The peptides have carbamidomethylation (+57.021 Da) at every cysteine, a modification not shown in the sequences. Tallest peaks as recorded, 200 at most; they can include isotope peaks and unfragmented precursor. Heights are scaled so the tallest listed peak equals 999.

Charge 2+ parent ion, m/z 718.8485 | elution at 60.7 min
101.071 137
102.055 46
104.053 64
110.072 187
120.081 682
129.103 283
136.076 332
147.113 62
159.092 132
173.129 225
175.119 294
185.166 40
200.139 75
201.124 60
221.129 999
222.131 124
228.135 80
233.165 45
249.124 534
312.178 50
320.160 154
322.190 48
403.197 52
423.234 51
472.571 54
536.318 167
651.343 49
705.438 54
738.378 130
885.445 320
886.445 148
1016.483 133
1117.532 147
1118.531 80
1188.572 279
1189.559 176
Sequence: TFATMFSDITFR (secure)
Modifications: none | Formula: C66H97N15O19S | Mass error: +1.3 ppm | Taxon: Mus musculus
Peak annotations:
104.05: immonium M
120.08: immonium F
175.12: y1
221.13: a2
222.13: a2+i
249.12: b2
320.16: b3
322.19: y2
403.20: b4-18
423.23: y3
536.32: y4
651.34: y5
738.38: y6
885.45: y7
886.45: y7+i
1016.48: y8
1117.53: y9
1118.53: y9+i
1188.57: y10

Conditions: Sampled organism(s): Mus musculus. Proteins were proteolysed with trypsin. The measurements were made on Q Exactive.